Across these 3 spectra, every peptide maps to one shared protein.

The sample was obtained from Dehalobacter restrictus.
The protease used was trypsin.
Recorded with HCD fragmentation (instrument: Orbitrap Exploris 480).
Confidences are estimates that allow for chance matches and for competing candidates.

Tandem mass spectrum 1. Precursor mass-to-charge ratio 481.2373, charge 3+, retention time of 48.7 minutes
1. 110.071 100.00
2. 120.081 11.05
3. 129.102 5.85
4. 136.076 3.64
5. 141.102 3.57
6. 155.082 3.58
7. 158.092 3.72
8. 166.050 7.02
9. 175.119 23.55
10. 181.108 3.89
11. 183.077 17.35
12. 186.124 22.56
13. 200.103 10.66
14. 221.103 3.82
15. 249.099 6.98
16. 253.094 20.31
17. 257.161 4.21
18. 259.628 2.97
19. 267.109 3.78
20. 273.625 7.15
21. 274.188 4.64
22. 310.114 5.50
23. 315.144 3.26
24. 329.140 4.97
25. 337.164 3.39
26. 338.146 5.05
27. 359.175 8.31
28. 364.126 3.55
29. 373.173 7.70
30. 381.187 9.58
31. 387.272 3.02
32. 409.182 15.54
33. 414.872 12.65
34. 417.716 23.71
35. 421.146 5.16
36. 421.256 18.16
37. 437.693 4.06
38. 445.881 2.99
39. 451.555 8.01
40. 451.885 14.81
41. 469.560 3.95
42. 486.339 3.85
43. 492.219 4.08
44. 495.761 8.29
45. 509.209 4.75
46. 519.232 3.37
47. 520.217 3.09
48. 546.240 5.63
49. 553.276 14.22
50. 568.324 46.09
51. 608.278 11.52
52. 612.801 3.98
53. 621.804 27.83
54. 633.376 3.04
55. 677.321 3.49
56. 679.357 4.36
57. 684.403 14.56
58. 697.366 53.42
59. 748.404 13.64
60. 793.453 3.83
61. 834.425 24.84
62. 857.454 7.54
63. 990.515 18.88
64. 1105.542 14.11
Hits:
  AQHDGVHEFFVR - 0.99
Peak labels: immonium H = 110.071, immonium F = 120.081, y1-NH3 = 158.092, y1 = 175.119, b2-NH3 = 183.077, b2 = 200.103, internal HE-H2O = 249.099, internal HD = 253.094, y2-NH3 = 257.161, internal HE = 267.109, y2 = 274.188, internal HDG = 310.114, b3 = 337.164, b7++ = 373.173, internal HDGV = 409.182, y10+++ = 414.872, y6++ = 417.716, y3 = 421.256, b8++ = 437.693, y8++ = 495.761, b5 = 509.209, y9++ = 553.276, y4 = 568.324, b6 = 608.278, y10-H2O++ = 612.801, y10++ = 621.804, y11-NH3++ = 677.321, y5-H2O = 679.357, y5 = 697.366, y6 = 834.425, y8 = 990.515, y9 = 1105.542
Probable second peptide in the scan: NVDM[+15.9949]VVIR (2+, m/z 481.26): y3 = 387.272, y4 = 486.339, y5 = 633.376, y6 = 748.404

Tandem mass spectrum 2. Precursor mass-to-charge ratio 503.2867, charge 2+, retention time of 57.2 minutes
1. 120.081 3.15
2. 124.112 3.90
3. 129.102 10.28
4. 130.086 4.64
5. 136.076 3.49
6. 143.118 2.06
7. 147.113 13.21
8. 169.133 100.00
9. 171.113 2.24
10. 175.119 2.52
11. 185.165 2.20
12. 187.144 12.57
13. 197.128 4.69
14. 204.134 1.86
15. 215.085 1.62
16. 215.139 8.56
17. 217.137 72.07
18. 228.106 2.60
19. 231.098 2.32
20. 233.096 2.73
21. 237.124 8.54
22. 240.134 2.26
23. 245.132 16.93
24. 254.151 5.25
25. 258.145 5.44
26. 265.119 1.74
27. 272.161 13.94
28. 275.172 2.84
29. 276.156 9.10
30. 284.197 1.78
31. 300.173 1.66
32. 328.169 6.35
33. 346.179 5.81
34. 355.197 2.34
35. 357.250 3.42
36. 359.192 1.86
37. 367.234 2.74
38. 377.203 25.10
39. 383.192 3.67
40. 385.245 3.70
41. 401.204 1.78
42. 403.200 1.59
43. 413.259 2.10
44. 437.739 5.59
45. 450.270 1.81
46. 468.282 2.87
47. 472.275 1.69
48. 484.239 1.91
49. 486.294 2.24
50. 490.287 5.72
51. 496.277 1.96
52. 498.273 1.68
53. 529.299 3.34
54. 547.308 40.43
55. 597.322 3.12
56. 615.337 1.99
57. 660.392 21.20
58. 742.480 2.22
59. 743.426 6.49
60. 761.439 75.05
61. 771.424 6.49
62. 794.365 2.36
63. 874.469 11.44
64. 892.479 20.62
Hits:
  LMTLGLTEK - 0.99
Peak labels: y1-H2O = 129.102, y1-NH3 = 130.086, internal LG-CO = 143.118, y1 = 147.113, internal LG = 171.113, internal TL-CO = 187.144, internal TL-H2O = 197.128, internal MT-H2O = 215.085, internal TL = 215.139, a2 = 217.137, internal TE = 231.098, internal MT = 233.096, b2 = 245.132, internal TLG-H2O = 254.151, y2-H2O = 258.145, internal TLG = 272.161, y2 = 276.156, internal LGL = 284.197, b3-H2O = 328.169, b3 = 346.179, y3-H2O = 359.192, y3 = 377.203, internal TLGL = 385.245, internal GLTE = 401.204, internal MTLG = 403.200, y8-H2O++ = 437.739, y4-H2O = 472.275, y4 = 490.287, b5-H2O = 498.273, y5-H2O = 529.299, y5 = 547.308, y6 = 660.392, y7-H2O = 743.426, y7 = 761.439, y8-H2O = 874.469, y8 = 892.479

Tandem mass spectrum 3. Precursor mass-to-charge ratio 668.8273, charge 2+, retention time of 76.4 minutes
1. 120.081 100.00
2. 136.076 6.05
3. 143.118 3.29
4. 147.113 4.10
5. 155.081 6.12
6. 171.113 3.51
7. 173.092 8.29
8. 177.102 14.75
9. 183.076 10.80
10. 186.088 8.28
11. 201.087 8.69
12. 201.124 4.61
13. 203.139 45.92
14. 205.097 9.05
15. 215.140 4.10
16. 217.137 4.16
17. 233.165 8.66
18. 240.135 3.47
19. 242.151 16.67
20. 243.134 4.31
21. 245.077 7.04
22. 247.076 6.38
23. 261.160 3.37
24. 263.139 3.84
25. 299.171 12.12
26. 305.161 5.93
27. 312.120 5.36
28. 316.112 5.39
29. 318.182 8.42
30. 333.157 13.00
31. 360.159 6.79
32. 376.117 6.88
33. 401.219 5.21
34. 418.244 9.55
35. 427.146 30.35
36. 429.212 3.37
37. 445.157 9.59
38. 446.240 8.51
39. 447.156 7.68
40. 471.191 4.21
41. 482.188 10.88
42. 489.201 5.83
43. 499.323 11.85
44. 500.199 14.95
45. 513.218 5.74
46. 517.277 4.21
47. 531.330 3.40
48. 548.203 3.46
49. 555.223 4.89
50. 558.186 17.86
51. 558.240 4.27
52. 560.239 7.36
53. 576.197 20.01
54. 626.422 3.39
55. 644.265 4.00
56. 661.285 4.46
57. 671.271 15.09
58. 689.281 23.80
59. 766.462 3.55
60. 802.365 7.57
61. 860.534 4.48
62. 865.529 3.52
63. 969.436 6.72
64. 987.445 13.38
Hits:
  EAEDMILQGFLA - 0.99
Peak labels: immonium F = 120.081, a2 = 173.092, internal GF-CO = 177.102, b2-H2O = 183.076, internal QG = 186.088, b2 = 201.087, y2 = 203.139, internal GF = 205.097, internal FL-CO = 233.165, internal LQ = 242.151, internal ED = 245.077, internal DM = 247.076, internal FL = 261.160, internal LQG = 299.171, b3-H2O = 312.120, internal AED = 316.112, internal GFL = 318.182, internal QGF = 333.157, internal DMI = 360.159, internal EDM = 376.117, b4-H2O = 427.146, b4 = 445.157, internal LQGF = 446.240, internal AEDM = 447.156, internal EDMI = 489.201, a5 = 548.203, b5-H2O = 558.186, b5 = 576.197, a6 = 661.285, b6-H2O = 671.271, b6 = 689.281, b7 = 802.365, b9-H2O = 969.436, b9 = 987.445

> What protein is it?
ABC transporter permease (GQ588_05130, A0A857DHV1).

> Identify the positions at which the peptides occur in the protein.
AQHDGVHEFFVR (107-118), LMTLGLTEK (285-293), EAEDMILQGFLA (294-305).

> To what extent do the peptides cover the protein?
Covered: 33 of 305 residues = 11%.